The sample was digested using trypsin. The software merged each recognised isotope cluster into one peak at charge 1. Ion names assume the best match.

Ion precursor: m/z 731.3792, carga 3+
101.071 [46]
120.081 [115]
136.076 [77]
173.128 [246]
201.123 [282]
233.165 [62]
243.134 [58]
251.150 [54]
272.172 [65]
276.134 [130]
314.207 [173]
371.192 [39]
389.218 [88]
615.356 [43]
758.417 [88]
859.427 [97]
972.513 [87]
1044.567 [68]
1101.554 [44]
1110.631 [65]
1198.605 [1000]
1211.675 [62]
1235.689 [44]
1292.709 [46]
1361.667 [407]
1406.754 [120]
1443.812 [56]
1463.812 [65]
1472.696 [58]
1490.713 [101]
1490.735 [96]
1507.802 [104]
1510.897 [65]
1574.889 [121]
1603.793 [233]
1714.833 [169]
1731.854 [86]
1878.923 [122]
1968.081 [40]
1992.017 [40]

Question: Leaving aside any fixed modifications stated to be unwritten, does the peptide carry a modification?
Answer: No modification to report.

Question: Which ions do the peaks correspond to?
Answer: imm(Q) (101.071) | imm(F) (120.081) | imm(Y) (136.076) | a2 (173.128) | b2 (201.123) | IE internal (243.134) | y2 (272.172) | FQ internal (276.134) | b3 (314.207) | QIE internal (371.192) | LFQ internal (389.218) | y5 (615.356) | y7 (859.427) | y8 (972.513) | y9 (1101.554) | y10 (1198.605) | y11 (1361.667) | y12-H2O (1472.696) | y12 (1490.713) | y13 (1603.793) | y14-NH3 (1714.833) | y14 (1731.854) | y15 (1878.923) | y16 (1992.017)

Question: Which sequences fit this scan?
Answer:
1. SLLFQIEYPEIEDNTKPR, confident, 99%

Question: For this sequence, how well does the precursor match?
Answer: Calculation gives m/z 731.3793, hence an error of -0.1 ppm.